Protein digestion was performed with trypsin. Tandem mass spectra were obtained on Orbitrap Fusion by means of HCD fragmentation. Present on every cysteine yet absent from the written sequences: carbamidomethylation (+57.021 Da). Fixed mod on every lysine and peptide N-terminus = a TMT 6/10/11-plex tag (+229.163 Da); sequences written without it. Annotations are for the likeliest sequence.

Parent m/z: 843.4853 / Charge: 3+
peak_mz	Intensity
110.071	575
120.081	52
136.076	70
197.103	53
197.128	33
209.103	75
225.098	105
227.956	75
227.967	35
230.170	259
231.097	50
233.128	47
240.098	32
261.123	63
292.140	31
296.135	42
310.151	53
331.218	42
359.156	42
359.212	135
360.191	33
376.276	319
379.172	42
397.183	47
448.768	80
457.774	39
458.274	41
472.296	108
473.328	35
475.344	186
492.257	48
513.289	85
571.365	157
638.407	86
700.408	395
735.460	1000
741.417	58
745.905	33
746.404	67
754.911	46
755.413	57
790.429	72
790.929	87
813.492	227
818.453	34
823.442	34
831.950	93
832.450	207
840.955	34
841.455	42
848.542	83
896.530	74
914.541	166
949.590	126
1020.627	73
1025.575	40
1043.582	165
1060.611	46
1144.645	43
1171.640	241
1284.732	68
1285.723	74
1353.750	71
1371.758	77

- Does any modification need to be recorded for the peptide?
  Nope.

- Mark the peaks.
  376.276: y1 | 475.344: y2 | 638.407: y3 | 735.460: y4 | 848.542: y5 | 949.590: y6 | 1020.627: y7 | 359.212: b1 | 472.296: b2 | 571.365: b3 | 700.408: b4 | 813.492: b5 | 914.541: b6 | 1043.582: b7 | 1171.640: b8 | 1284.732: b9 | 1371.758: b10 | 754.911: b11^2 | 790.429: b12^2 | 840.955: b13^2 | 896.530: b6-H2O | 1025.575: b7-H2O | 1353.750: b10-H2O | 745.905: b11-H2O^2 | 746.404: b11-NH3^2 | 831.950: b13-H2O^2 | 331.218: a1 | 197.103: int. SH-CO | 209.103: int. HA | 225.098: int. SH | 231.097: int. TE | 233.128: int. PY-CO | 261.123: int. PY | 292.140: int. HAT-H2O | 296.135: int. SHA | 310.151: int. HAT | 359.156: int. TEQ | 360.191: int. PYV | 397.183: int. SHAT | 110.071: H immonium | 136.076: Y immonium | 230.170: cleaved tag | 755.413: b11^2+i | 790.929: b12^2+i | 841.455: b13^2+i

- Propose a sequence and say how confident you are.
  EIVELTEQISHATIPYVK [firm, 99%]

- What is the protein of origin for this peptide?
  Alanine--tRNA ligase, cytoplasmic (AlaRS, Q9VLM8), residues 796 to 813 (other genes whose proteins hold it: 1).

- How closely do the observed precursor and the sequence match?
  m/z calculated: 843.4841. Resulting error: +1.5 ppm.